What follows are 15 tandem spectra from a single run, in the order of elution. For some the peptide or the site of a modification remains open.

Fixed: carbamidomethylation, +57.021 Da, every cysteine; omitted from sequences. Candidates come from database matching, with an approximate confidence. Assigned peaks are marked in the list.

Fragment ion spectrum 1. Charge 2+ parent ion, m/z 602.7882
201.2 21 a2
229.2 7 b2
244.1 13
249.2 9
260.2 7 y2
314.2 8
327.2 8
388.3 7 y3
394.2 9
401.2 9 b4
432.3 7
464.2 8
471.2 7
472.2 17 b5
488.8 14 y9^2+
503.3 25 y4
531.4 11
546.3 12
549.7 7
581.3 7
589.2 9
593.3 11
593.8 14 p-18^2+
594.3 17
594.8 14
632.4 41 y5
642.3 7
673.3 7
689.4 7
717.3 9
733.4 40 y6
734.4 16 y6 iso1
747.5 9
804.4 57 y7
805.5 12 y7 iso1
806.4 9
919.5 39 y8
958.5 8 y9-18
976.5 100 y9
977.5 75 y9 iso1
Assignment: DIGDATEDQIK
Conf.: 99%
Alternatives: none found
Modified residues: none
Chemical formula: C49H81N13O22
Intensity explained: 71%
Source protein: Vacuolar v-SNARE NYV1 (NYV1, Q12255)
Specificity: one end was not made by the enzyme
Residues whose order the peaks leave open: D1-I2, I10-K11

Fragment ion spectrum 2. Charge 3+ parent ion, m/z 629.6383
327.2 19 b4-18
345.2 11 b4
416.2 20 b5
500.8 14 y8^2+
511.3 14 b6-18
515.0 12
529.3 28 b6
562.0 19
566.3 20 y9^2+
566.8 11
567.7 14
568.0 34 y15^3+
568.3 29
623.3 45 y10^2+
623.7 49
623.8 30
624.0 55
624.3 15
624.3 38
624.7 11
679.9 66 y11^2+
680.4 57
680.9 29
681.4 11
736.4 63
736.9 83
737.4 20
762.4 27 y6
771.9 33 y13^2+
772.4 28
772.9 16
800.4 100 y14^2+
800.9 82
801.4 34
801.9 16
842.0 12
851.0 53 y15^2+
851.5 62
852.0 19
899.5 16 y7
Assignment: N(deam)ATGALLNMTHSEENRK
Conf.: 95%
Alternatives: none found
Modified residues: deamidation on N1
Chemical formula: C76H127N25O29S
Intensity explained: 38%
Source protein: Vacuolar protein 8 (VAC8, P39968)
Residues whose order the peaks leave open: N1-A2, S12-K17

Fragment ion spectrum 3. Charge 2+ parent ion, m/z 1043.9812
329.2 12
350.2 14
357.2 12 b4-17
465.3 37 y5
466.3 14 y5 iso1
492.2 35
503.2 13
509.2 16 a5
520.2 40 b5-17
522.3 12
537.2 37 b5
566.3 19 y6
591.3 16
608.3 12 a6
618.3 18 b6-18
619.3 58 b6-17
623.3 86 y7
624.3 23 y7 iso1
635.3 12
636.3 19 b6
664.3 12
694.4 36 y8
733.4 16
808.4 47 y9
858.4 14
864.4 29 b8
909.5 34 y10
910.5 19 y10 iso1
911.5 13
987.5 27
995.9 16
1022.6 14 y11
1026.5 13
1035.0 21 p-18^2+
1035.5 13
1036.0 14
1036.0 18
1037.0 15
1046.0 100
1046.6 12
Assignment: NN(deam)GSYVLDNSLTNAGTGSSSK
Conf.: 90%
Alternatives: N(deam)NGSYVLDNSLTNAGTGSSSK (10%)
The fragments leave the site open.
Modified residues: deamidation on N2
Chemical formula: C84H135N25O37
Intensity explained: 60%
Source protein: Ras-like protein 1 (RAS1, P01119)
Residues whose order the peaks leave open: N1-Y5, L7-D8, N9-S10, G17-K21

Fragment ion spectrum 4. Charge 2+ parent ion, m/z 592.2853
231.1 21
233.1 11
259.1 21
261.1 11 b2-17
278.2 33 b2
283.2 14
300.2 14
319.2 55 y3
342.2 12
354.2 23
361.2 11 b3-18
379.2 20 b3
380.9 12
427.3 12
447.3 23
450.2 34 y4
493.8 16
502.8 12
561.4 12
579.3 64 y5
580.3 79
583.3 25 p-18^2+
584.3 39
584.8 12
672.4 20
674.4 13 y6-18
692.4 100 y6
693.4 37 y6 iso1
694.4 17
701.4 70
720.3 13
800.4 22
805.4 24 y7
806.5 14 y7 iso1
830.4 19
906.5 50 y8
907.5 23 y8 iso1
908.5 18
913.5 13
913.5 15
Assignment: YNTLIEMN(deam)GK
Conf.: 95%
Alternatives: none found
Modified residues: deamidation on N8
Chemical formula: C51H82N12O18S
Intensity explained: 49%
Source protein: Vacuolar protein sorting-associated protein 27 (VPS27, P40343)
Residues whose order the peaks leave open: Y1-N2, N8-K10

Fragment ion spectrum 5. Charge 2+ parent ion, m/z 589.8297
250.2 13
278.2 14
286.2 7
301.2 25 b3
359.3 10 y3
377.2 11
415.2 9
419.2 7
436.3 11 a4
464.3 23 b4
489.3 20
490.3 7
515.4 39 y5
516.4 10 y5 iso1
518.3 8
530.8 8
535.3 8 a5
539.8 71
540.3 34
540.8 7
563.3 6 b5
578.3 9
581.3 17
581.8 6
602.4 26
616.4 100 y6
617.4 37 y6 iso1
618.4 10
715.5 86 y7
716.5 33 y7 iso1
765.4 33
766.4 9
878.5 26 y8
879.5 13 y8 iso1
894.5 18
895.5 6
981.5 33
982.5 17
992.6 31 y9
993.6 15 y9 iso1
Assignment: SVNYVTGVIAR
Conf.: 99%
Alternatives: none found
Modified residues: none
Chemical formula: C52H87N15O16
Intensity explained: 54%
Source protein: V-type proton ATPase subunit a, vacuolar isoform (VPH1, P32563)
Specificity: one end was not made by the enzyme
Residues whose order the peaks leave open: S1-V2, G7-V8, I9-R11

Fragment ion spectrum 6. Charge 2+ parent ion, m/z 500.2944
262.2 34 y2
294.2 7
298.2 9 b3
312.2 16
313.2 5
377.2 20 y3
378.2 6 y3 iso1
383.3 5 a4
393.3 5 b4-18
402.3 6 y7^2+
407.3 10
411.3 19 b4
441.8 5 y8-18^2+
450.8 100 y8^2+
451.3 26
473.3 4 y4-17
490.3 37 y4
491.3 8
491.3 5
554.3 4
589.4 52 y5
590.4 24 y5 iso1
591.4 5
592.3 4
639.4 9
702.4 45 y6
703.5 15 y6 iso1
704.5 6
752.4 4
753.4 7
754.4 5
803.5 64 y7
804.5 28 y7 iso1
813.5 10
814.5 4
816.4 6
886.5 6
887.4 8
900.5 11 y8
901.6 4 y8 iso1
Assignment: VPTLVIN(deam)SR
Conf.: 99%
Alternatives: none found
Modified residues: deamidation on N7
Chemical formula: C44H78N12O14
Intensity explained: 76%
Source protein: Medium-chain fatty acid ethyl ester synthase/esterase 2 (EHT1, P38295)
Residues whose order the peaks leave open: S8-R9

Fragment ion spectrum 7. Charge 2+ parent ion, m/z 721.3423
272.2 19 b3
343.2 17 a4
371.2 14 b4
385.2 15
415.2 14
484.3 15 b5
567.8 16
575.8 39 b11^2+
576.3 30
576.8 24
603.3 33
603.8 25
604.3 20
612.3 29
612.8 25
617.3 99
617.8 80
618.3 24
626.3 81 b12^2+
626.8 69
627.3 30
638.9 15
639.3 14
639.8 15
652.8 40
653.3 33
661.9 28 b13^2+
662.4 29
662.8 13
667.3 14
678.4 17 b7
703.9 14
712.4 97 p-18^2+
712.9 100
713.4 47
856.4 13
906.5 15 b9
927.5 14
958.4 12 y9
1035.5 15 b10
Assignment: VGDVLGHLDEDTAT
Conf.: 99%
Alternatives: none found
Modified residues: none
Chemical formula: C60H96N16O25
Intensity explained: 29%
Source protein: E3 ubiquitin-protein ligase RSP5 (RSP5, P39940)
Specificity: one end was not made by the enzyme
Residues whose order the peaks leave open: V1-D3, G6-H7, L8-D9

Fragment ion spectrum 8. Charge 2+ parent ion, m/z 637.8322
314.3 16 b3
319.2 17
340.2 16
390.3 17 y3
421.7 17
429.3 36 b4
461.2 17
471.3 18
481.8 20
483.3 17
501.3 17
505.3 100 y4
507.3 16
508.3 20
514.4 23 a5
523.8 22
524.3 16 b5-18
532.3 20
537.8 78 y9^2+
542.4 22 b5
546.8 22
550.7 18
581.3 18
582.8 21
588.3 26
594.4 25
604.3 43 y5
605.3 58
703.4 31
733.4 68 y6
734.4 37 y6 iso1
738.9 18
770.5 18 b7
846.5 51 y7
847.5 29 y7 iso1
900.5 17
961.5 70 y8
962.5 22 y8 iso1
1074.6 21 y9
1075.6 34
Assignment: TVLDLEVN(deam)NTR
Conf.: 95%
Alternatives: none found
Modified residues: deamidation on N8
Chemical formula: C53H91N15O21
Intensity explained: 57%
Source protein: Phospholipid-transporting ATPase DNF2 (DNF2, Q12675)
Residues whose order the peaks leave open: T1-V2, N9-R11

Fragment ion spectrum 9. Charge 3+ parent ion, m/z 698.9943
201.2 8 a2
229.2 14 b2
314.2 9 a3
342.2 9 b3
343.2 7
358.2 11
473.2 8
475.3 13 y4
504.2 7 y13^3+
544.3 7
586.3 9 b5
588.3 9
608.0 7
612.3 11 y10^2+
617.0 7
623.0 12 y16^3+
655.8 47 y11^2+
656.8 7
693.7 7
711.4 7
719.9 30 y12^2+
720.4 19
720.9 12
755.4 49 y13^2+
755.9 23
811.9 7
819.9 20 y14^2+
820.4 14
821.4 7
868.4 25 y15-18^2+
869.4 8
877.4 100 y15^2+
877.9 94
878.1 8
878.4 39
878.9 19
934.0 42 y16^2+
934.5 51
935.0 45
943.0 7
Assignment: DLIDEAQSN(deam)GWQYVGDRK
Conf.: 85%
Alternatives: DLIDEAQSNGWQ(deam)YVGDRK (5%)
The fragments leave the site open.
Modified residues: deamidation on N9
Chemical formula: C90H135N25O33
Intensity explained: 49%
Source protein: Repressible alkaline phosphatase (PHO8, P11491)
Residues whose order the peaks leave open: D1-L2, N9-V14, G15-K18

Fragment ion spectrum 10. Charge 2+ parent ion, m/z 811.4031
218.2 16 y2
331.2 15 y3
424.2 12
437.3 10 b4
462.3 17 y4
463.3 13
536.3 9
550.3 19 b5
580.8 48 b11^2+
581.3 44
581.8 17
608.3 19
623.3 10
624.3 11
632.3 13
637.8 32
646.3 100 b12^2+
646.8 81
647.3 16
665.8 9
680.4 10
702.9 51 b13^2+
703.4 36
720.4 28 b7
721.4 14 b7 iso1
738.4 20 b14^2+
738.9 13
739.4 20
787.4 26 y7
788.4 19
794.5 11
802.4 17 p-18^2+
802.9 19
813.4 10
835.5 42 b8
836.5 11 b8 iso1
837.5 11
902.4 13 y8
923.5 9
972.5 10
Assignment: LAHDLGLDPNNMIAQ
Conf.: 99%
Alternatives: none found
Modified residues: none
Chemical formula: C69H112N20O23S
Intensity explained: 50%
Source protein: Serine/threonine-protein kinase TOR1 (TOR1, P35169)
Specificity: one end was not made by the enzyme
Residues whose order the peaks leave open: L1-D4, G6-L7, P9-N11

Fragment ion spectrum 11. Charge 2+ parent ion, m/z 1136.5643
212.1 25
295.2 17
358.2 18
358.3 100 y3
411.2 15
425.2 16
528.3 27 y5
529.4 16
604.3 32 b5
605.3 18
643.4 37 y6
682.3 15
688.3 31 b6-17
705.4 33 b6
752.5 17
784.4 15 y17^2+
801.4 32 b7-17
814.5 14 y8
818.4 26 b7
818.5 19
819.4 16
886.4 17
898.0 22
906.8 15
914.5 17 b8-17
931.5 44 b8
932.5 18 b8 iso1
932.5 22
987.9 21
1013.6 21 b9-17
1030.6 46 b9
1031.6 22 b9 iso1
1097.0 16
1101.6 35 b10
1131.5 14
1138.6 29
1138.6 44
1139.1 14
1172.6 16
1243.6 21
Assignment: FLNNDTLLVAGGGGEGNN(deam)GIPNK
Conf.: 80%
Alternatives: something unlisted (20%)

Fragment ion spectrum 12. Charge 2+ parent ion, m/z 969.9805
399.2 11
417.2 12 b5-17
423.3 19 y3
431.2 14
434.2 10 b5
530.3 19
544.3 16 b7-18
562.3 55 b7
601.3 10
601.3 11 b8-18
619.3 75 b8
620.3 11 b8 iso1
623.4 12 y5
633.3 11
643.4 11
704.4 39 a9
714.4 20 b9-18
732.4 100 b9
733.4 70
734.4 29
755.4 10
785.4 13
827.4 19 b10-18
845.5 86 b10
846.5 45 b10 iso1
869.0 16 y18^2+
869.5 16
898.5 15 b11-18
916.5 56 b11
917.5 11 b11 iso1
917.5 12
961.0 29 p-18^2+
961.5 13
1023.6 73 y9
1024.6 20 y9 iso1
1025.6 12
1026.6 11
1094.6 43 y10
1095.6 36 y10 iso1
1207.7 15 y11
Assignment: AMSSGGAGIIAPSTDSLTFR
Conf.: 90%
Alternatives: none found
Modified residues: none
Chemical formula: C82H135N23O29S
Intensity explained: 76%
Source protein: Low-affinity phosphate transporter PHO91 (PHO91, P27514)
Specificity: one end was not made by the enzyme
Residues whose order the peaks leave open: A1-M2, S3-G5, G6-A7, P12-D15, S16-L17, T18-R20

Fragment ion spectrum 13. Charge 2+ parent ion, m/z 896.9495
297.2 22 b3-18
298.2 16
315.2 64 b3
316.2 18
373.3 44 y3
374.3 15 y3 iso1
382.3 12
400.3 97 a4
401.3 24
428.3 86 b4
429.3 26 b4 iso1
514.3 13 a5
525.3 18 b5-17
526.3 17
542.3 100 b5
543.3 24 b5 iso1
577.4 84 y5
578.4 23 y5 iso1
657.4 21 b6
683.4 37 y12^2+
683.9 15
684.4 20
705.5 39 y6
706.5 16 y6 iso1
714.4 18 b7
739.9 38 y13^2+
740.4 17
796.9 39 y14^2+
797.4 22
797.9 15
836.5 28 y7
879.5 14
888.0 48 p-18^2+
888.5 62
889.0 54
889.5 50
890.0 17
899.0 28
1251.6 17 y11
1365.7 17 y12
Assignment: LSNINN(deam)GDQMQGFLIK
Conf.: 95%
Alternatives: none found
Modified residues: deamidation on N6
Chemical formula: C77H125N21O26S
Intensity explained: 70%
Source protein: Ribonuclease T2-like (RNY1, Q02933)
Residues whose order the peaks leave open: L1-S2, D8-Q9, G12-F13, L14-K16

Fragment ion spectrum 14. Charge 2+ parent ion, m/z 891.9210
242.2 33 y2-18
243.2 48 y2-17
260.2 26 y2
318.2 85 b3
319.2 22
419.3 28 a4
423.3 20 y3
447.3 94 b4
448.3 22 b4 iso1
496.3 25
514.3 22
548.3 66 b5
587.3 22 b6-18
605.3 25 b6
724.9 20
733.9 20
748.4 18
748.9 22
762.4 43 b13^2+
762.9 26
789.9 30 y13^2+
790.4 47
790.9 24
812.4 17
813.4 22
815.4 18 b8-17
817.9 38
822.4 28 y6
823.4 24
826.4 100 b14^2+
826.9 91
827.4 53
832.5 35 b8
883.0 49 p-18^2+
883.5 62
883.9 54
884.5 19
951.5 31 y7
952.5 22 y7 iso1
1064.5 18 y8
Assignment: GFLETGNLEDHFYQL
Conf.: 99%
Alternatives: none found
Modified residues: none
Chemical formula: C82H115N19O26
Intensity explained: 57%
Source protein: V-type proton ATPase subunit d (VMA6, P32366)
Specificity: one end was not made by the enzyme
Residues whose order the peaks leave open: G1-F2, D10-F12

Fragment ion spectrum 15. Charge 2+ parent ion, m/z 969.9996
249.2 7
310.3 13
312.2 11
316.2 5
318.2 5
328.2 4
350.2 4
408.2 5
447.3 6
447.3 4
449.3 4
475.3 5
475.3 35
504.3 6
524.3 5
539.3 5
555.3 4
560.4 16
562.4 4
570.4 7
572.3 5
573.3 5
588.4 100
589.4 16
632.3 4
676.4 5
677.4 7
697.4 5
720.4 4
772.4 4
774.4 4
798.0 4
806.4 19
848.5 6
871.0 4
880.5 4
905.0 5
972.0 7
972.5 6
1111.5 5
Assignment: none found

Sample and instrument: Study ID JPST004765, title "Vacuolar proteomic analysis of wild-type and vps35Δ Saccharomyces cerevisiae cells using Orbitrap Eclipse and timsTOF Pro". The material is from Saccharomyces cerevisiae. Conditions of this sample: strain: BY4741; material: isolated vacuoles; genotype: vps35 deletion; time: stationary phase. Cleaved with trypsin. Fragment tolerance: 0.5 m/z.